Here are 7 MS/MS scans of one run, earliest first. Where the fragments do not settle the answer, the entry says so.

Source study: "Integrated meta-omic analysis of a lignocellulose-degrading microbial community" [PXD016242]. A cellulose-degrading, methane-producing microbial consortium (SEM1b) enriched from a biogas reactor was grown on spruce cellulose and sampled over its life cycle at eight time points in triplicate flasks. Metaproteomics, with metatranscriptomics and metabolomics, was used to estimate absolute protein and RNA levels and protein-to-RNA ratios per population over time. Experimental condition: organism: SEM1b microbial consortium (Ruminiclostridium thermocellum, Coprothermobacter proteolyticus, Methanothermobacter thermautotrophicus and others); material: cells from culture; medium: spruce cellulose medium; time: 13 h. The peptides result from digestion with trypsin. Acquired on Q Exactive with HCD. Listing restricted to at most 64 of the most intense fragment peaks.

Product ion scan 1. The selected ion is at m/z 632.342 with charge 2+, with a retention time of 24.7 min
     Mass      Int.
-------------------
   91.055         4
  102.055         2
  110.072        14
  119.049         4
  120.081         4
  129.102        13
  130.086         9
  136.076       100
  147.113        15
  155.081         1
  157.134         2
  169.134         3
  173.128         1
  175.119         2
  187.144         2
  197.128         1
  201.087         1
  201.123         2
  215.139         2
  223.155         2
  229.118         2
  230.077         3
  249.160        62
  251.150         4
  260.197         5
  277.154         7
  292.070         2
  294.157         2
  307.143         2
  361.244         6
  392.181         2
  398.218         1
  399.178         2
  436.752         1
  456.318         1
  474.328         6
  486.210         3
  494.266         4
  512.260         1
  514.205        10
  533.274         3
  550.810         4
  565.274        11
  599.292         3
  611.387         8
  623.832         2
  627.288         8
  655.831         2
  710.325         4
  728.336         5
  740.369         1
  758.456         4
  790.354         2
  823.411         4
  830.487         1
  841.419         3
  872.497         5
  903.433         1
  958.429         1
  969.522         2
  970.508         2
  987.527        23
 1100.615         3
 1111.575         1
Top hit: YIN[+0.9840]NFHLTLK (confidence 0.99)
Cleavages seen: 9 of 9
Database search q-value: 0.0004
From protein: RNA 2',3'-cyclic phosphodiesterase (Cthe_0503, A3DCR1)
Ions assigned:
110.072	imm(H)
120.081	imm(F)
129.102	y1-H2O
130.086	y1-NH3
136.076	imm(Y)
147.113	y1
187.144	internal LT-CO
197.128	internal LT-H2O
201.123	internal IN[+0.9840]-CO
215.139	internal LT
223.155	internal HL-CO
229.118	internal IN[+0.9840]
230.077	internal N[+0.9840]N
249.160	a2
251.150	internal HL
260.197	y2
277.154	b2
361.244	y3
392.181	b3
398.218	internal FHL
399.178	internal NFH
436.752	y7^2
456.318	y4-H2O
474.328	y4
494.266	y8^2
512.260	internal NFHL
514.205	internal N[+0.9840]NFH
550.810	y9^2
611.387	y5
623.832	prec-NH3^2
758.456	y6
790.354	b6
872.497	y7
903.433	b7
969.522	y8-H2O
987.527	y8
1100.615	y9

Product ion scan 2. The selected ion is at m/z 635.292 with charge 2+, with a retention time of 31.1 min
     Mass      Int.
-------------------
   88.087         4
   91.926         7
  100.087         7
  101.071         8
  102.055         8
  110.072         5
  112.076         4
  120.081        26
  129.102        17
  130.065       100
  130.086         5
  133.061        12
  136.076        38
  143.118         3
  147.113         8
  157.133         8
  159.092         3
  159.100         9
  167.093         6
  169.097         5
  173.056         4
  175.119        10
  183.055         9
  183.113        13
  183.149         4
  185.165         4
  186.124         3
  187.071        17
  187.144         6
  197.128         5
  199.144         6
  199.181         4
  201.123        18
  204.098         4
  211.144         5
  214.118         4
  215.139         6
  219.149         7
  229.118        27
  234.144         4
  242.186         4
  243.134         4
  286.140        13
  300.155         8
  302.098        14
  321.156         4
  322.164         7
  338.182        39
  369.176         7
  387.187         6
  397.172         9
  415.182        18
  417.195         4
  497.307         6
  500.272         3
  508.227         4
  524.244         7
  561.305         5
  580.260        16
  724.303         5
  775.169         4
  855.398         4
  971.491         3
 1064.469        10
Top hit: LDGELW[+31.9898]ADYR (confidence 0.90)
Cleavages seen: 6 of 9
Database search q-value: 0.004
From protein: DUF177 domain-containing protein (Cthe_1027, A3DE80)
Ions assigned:
102.055	imm(E)
136.076	imm(Y)
159.092	imm(W)
175.119	y1
201.123	a2
229.118	b2
286.140	b3
300.155	internal GEL
302.098	internal DGE
321.156	y2-NH3
338.182	y2
387.187	a4
397.172	b4-H2O
415.182	b4
524.244	y4
724.303	y5-H2O
855.398	y6

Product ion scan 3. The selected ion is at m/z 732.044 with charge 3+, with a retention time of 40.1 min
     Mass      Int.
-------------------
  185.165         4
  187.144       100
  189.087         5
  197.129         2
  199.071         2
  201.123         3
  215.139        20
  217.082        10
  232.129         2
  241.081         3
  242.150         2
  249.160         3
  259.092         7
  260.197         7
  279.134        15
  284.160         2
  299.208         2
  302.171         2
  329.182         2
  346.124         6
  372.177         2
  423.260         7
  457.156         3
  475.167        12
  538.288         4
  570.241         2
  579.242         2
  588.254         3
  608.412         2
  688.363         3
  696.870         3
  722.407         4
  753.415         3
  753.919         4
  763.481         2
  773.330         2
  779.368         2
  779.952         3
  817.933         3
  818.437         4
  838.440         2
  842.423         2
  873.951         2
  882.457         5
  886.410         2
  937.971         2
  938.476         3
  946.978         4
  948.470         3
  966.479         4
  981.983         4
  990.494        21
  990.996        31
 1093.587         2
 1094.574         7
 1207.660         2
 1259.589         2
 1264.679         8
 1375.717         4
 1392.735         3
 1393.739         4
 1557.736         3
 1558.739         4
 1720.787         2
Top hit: TLSEEEIQGIKEN[+0.9840]ALDYIK (confidence 0.95)
Cleavages seen: 14 of 18
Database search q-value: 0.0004
From protein: Putative carbonic anhydrase (paaY, B5Y950)
Ions assigned:
187.144	a2
189.087	internal SE-CO
197.129	b2-H2O
199.071	internal SE-H2O
201.123	internal LS
215.139	b2
217.082	internal SE
241.081	internal EE-H2O
242.150	internal IQ
259.092	internal EE
260.197	y2
284.160	b3-H2O
299.208	internal GIK
302.171	b3
346.124	internal SEE
372.177	internal EEI
423.260	y3
475.167	internal SEEE
538.288	y4
688.363	y12-NH3^2
696.870	y12^2
722.407	y6
753.415	y13^2
753.919	y13^2 iso1
817.933	y14^2
818.437	y14^2 iso1
873.951	y15-NH3^2
882.457	y15^2
937.971	y16-H2O^2
938.476	y16-H2O^2 iso1
946.978	y16^2
948.470	y8-H2O
966.479	y8
981.983	y17-NH3^2
990.494	y17^2
990.996	y17^2 iso1
1094.574	y9
1207.660	y10
1264.679	y11
1375.717	y12-NH3
1392.735	y12
1393.739	y12 iso1

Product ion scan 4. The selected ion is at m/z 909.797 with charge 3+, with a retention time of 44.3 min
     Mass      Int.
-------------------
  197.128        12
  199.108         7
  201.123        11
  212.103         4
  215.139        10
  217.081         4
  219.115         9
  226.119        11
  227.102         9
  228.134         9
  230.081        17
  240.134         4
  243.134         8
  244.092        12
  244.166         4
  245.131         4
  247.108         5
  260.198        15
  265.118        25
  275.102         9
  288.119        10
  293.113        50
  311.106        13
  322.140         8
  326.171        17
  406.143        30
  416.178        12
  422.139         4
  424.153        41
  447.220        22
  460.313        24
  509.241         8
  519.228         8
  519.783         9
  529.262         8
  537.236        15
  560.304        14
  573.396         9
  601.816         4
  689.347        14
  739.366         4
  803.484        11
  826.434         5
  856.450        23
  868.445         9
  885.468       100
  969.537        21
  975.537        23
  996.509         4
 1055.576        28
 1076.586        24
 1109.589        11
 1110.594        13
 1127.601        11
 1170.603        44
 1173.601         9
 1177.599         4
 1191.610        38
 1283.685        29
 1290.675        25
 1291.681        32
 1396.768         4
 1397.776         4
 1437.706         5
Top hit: TADQIAK[+57.0215]AISAYM[+15.9949]VDTGDTELTVLK (confidence 0.70)
Ions assigned:
260.198	y2
288.119	b3
322.140	internal SAY
416.178	b4
460.313	y4
519.783	b10-H2O^2
529.262	b5
573.396	y5
803.484	y7
856.450	b8
969.537	b9
975.537	y9
1076.586	y10
1109.589	b11-H2O
1110.594	b11-H2O iso1
1127.601	b11
1173.601	y11-H2O
1191.610	y11
1290.675	b12
1291.681	b12 iso1
1437.706	b13

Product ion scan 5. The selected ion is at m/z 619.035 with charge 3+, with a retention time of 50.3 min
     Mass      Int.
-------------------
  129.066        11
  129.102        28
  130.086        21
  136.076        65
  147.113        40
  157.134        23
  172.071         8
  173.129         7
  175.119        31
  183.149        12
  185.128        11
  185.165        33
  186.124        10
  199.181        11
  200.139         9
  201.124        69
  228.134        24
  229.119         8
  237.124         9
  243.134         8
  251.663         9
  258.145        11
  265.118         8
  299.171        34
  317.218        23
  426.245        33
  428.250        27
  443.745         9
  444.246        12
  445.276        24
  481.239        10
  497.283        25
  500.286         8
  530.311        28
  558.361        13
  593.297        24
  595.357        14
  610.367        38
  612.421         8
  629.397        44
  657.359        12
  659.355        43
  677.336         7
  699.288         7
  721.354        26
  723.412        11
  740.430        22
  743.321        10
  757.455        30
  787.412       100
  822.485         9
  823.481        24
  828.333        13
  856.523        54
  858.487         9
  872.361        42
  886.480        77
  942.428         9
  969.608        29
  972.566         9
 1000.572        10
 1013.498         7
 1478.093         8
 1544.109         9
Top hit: R[+14.0157]M[+15.9949]LVEQVIVQAIQGLK (confidence 0.85)
Cleavages seen: 11 of 15
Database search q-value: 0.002
From protein: V-type ATP synthase subunit E (COPRO5265_0661, B5Y8B2)
Ions assigned:
129.102	y1-H2O
130.086	y1-NH3
147.113	y1
157.134	internal AI-CO
185.128	internal AI
200.139	internal QV-CO
201.124	internal VE-CO
228.134	internal QV
229.119	internal VE
299.171	internal VQA
317.218	y3
428.250	y4-NH3
443.745	b7^2
445.276	y4
500.286	b8^2
530.311	b4
558.361	y5
595.357	b5-CH4SO
629.397	y6
659.355	b5
723.412	b6-CH4SO
740.430	y7-NH3
757.455	y7
787.412	b6
822.485	b7-CH4SO
856.523	y8
858.487	a7
886.480	b7
969.608	y9

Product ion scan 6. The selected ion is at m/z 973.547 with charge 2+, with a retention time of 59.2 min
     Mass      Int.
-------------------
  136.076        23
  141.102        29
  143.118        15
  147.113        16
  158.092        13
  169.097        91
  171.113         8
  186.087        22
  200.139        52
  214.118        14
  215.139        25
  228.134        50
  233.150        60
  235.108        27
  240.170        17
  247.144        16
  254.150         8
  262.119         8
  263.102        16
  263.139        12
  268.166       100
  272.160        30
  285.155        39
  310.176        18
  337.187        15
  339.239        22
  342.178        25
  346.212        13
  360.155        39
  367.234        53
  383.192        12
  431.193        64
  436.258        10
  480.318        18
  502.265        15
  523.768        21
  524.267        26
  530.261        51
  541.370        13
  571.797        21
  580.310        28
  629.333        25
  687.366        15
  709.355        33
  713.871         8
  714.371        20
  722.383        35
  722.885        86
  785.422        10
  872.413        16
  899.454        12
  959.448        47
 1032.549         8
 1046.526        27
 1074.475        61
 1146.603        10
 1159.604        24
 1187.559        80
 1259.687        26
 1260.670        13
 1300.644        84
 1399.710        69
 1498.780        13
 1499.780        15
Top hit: NLNSDKLNFLVNAVGITL isolated at M+1 (confidence 0.90)
Cleavages seen: 8 of 17
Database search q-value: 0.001
From protein: Type IV pilus assembly protein PilM (Cthe_0184, A3DBU6)
Ions assigned:
200.139	a2
215.139	y2-H2O
228.134	b2
233.150	y2
254.150	internal GIT-H2O
272.160	internal GIT
285.155	internal VNA
342.178	b3
523.768	b9^2
524.267	b9^2 iso1
571.797	b10-NH3^2
580.310	b10^2
713.871	b13-NH3^2
714.371	b13-NH3^2 iso1
722.383	b13^2
722.885	b13^2 iso1
785.422	b7
899.454	b8
1046.526	b9
1159.604	b10

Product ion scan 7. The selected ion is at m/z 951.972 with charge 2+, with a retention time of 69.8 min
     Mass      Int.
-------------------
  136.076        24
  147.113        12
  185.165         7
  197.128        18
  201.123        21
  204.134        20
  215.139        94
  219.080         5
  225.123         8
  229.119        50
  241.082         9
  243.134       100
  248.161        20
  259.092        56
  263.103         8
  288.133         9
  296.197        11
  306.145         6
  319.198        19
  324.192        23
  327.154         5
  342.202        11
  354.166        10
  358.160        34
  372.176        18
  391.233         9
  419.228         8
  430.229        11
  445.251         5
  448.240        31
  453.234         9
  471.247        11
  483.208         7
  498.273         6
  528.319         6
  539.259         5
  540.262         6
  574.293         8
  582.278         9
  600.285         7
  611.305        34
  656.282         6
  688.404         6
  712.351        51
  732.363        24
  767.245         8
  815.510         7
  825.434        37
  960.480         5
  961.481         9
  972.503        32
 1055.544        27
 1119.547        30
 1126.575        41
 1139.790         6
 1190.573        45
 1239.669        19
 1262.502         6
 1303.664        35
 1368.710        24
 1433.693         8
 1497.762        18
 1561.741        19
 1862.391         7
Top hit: ELVQ[+0.9840]ELAM[+15.9949]FLTYEATK (confidence 0.99)
Cleavages seen: 14 of 15
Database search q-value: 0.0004
From protein: Uracil phosphoribosyltransferase (upp, B5Y8G7)
Ions assigned:
136.076	imm(Y)
147.113	y1
201.123	internal VQ[+0.9840]-CO
215.139	a2
219.080	internal AM[+15.9949]
225.123	b2-H2O
229.119	internal VQ[+0.9840]
241.082	internal Q[+0.9840]E-H2O
243.134	b2
248.161	y2
259.092	internal Q[+0.9840]E
319.198	y3
324.192	b3-H2O
342.202	b3
354.166	internal Q[+0.9840]EL-H2O
358.160	internal VQ[+0.9840]E
372.176	internal Q[+0.9840]EL
430.229	y4-H2O
448.240	y4
453.234	b4-H2O
471.247	b4
582.278	b5-H2O
600.285	b5
611.305	y5
712.351	y6
825.434	y7
972.503	y8
1055.544	y9-CH4SO
1119.547	y9
1126.575	y10-CH4SO
1190.573	y10
1239.669	y11-CH4SO
1303.664	y11
1368.710	y12-CH4SO
1561.741	y13